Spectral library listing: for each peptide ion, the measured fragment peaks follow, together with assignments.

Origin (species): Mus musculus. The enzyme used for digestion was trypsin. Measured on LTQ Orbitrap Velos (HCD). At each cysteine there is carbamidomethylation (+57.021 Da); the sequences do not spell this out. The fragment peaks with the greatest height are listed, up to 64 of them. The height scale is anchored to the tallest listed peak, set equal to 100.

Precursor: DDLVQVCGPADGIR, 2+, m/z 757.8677
101.072 6 imm. Q
102.055 6
110.072 16
120.081 6
129.102 26
135.123 14
136.076 7
143.118 4
175.119 31 y1+
178.052 4
183.149 8
186.087 5
197.128 5
200.140 7 VQ-CO internal
201.124 5
204.134 7
210.025 6
225.044 5
228.135 21 VQ internal
231.062 22 b2+
299.063 8
316.150 28 a3+
341.219 5 LVQ internal
344.146 100 b3+
345.225 66 y3+
359.029 5
443.215 24 b4+
528.759 5
571.276 5 b5+
628.339 20 y6+
644.820 5
685.363 40 y7+
828.369 6 y8-NH3+
845.391 76 y8+
944.462 60 y9+
950.454 6
1054.504 8 y10-H2O+
1055.499 20
1072.513 46 y10+
1171.575 8
Est. probability: 99%

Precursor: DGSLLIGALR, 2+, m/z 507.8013
102.068 4
103.040 5
105.066 4
110.072 5
111.045 4
113.060 4
120.081 35
133.086 62
134.993 12
135.123 4
143.118 8 IG-CO internal
153.134 3
155.070 4
164.986 3
166.966 3
171.113 4 IG internal
173.056 12 b2+
173.129 11 SL-CO internal
175.119 24 y1+
177.113 15
191.118 8
195.124 3
196.072 3
199.181 16 LL-CO internal
201.124 14 SL internal
210.026 3
213.034 3
214.082 7
219.113 9
227.176 10 LL internal
232.093 9 a3+
240.134 3 GSL-H2O internal
242.077 27 b3-H2O+
242.149 10 IGA internal
248.070 3
258.145 4 GSL internal
260.088 42 b3+
271.177 8 y2-NH3+
288.202 4 y2+
296.198 3
300.203 3
310.140 4
327.166 8
328.151 4
342.212 3 y3-NH3+
345.177 8 a4+
355.161 22 b4-H2O+
355.233 3 LIGA internal
356.169 4
359.241 3 y3+
371.228 3 GSLL internal
373.172 12 b4+
399.236 8 y4-NH3+
416.262 65 y4+
423.225 5
468.247 3 b5-H2O+
477.271 4
477.734 3
486.255 7 b5+
509.735 3
529.346 100 y5+
642.430 66 y6+
755.512 19 y7+
768.486 3
Est. probability: 99%

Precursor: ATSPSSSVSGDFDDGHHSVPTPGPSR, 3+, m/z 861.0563
101.071 7
110.072 7 imm. H
129.102 7
133.086 7
145.098 7 a2+
155.081 34 b2-H2O+
157.097 22 SP-CO internal
173.091 6 b2+
175.119 18 y1+
185.092 24 SP internal
226.119 7
242.113 19 b3-H2O+
254.114 24
261.155 6
323.136 7
440.214 8
513.278 27 y5+
518.268 8
590.398 29
672.323 9 y13++
711.378 100 y7+
775.019 19
798.360 10
803.873 9
809.902 10
810.437 24 y8+
889.391 22 y17++
897.474 36 y9+
924.412 11 y18-NH3++
924.901 8
932.910 38 y18++
982.937 20
983.463 8
1025.968 21 y20++
1034.522 23 y10+
1035.543 9
1069.485 12 y21++
1069.978 30
1112.993 20 y22++
1161.519 19 y23++
1228.579 8
Est. probability: 99%

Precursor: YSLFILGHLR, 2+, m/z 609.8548
102.068 24
110.072 6 imm. H
120.081 20 imm. F
124.081 21
131.071 3
133.086 53
134.993 7
136.076 39 imm. Y
146.094 6
149.045 7
155.099 5
166.966 8
167.056 8
168.107 2
173.129 7 SL-CO internal
175.119 15 y1+
177.112 14
178.086 5
185.129 2
195.087 3 GH internal
201.123 7 SL internal
221.085 12
223.107 18 a2+
225.043 8
227.041 2
229.119 2
233.092 14 b2-H2O+
233.165 17 LF-CO internal
234.145 2
239.095 32
251.102 16 b2+
253.167 2
261.160 12 LF internal
281.051 5
285.010 24
288.202 5 y2+
299.062 24
308.172 8 LGH internal
346.176 28 b3-H2O+
348.192 9 SLF internal
355.070 100
364.187 8 b3+
400.985 3
408.234 2 y3-NH3+
415.037 6
418.995 7
421.252 3 ILGH internal
425.262 6 y3+
428.265 5 y7++
465.255 2 y4-NH3+
482.284 40 y4+
511.255 2 b4+
553.346 2
568.324 2
578.336 2 y5-NH3+
595.368 57 y5+
634.381 4
708.451 44 y6+
781.457 12
838.503 3
855.520 43 y7+
857.515 4
968.603 12 y8+
1055.635 10 y9+
Est. probability: 99%

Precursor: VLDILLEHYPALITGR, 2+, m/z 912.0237
110.072 10 imm. H
137.608 10
175.120 15 y1+
185.165 11 a2+
213.160 18 b2+
328.187 95 b3+
342.202 39 LDI internal
413.275 40 a4+
441.268 46 b4+
455.285 17 LDIL internal
554.357 22 b5+
727.445 95 y7+
890.509 67 y8+
1027.565 100 y9+
1156.596 47 y10+
1269.699 48 y11+
Est. probability: 99%

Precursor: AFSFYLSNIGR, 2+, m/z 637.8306
120.081 100 imm. F
133.086 20
134.993 3
136.076 30 imm. Y
175.119 10 y1+
177.113 4
178.054 4
180.359 3
191.118 61 a2+
207.112 24 FS-CO internal
210.026 5
219.113 35 b2+
219.148 9
232.141 4 y2+
235.107 18 FS internal
249.162 6
283.145 5
288.134 22 b3-H2O+
306.145 14 b3+
315.166 3 LSN internal
329.191 5
380.162 3 SFY-H2O internal
398.169 5 SFY internal
407.211 3
459.266 5 y4+
546.301 40 y5+
659.285 4
659.384 54 y6+
822.446 55 y7+
824.443 4
969.510 15 y8+
1056.544 42 y9+
Est. probability: 99%